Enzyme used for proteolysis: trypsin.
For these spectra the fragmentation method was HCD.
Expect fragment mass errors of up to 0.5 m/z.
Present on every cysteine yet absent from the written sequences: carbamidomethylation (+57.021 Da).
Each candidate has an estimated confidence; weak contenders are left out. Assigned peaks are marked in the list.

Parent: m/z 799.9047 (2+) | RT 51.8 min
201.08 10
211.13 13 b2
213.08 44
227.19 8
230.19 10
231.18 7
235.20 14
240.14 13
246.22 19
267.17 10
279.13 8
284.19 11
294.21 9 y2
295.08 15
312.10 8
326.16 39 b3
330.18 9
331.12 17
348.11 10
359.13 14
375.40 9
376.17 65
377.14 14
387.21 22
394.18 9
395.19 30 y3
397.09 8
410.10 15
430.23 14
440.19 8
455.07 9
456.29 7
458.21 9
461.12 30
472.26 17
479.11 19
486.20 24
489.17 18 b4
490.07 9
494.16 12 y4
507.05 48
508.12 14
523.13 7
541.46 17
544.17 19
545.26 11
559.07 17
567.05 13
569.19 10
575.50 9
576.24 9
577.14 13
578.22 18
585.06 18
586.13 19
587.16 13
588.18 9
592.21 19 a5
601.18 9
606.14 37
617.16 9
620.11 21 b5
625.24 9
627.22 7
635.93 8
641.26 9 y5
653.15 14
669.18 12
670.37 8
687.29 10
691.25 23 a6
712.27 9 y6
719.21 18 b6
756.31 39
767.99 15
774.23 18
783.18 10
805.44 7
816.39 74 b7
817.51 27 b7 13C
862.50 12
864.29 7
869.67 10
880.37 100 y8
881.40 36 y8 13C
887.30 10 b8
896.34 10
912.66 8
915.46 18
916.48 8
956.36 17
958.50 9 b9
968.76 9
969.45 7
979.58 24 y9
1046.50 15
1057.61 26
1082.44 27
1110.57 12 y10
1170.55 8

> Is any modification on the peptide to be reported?
Yes. On the peptide: oxidation on M13.

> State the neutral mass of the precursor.
1597.795 Da, i.e. (m/z − 1.00728) × 2.

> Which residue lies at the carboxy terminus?
Residue: lysine (K).

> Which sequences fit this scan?
LPDYMVPAAFVTM(+15.99)K [99%]

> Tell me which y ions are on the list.
y2, y3, y4, y5, y6, y8, y9 and y10.

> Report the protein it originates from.
Dimodular nonribosomal peptide synthase (dhbF, P45745), residues 1995 to 2008.

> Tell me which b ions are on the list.
b2, b3, b4, b5, b6, b7, b8 and b9.

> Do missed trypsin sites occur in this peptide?
No.